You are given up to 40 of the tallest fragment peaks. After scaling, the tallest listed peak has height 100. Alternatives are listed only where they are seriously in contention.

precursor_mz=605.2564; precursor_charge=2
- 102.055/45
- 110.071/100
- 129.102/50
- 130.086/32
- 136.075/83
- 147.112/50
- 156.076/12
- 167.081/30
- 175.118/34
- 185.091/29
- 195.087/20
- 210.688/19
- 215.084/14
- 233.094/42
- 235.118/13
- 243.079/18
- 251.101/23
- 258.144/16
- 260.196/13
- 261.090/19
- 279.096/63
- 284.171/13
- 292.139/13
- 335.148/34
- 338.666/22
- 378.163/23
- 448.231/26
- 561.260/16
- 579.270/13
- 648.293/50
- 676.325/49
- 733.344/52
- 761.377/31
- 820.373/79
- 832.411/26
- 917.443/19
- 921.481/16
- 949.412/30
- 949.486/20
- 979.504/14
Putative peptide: EMESGPMIC[Carbamidomethyl]R
Confidence: 99%
PTMs: carbamidomethylation on C9
Molecular formula: C47H80N14O17S3
Calculated mass: 1208.4988 Da
Mass error: -0.5 ppm
Cleavages seen: 8 of 9
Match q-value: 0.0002
Source protein: Zinc finger CCCH domain-containing protein 10-like (LOC116289440, A0A6P8HAU5)
Observed mass: 1208.498 Da
Identified fragments: 102.055 a_1; 175.118 y_1; 233.094 a_2; 243.079 b_2-H2O; 261.090 b_2; 335.148 y_2; 338.666 y_5++; 448.231 y_3; 561.260 y_4-H2O; 579.270 y_4; 676.325 y_5; 733.344 y_6; 820.373 y_7; 949.412 y_8

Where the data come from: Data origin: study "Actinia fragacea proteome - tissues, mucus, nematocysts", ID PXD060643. Sample source (organism): Actinia fragacea. For digestion, trypsin was used. The instrument in this experiment was Q Exactive HF.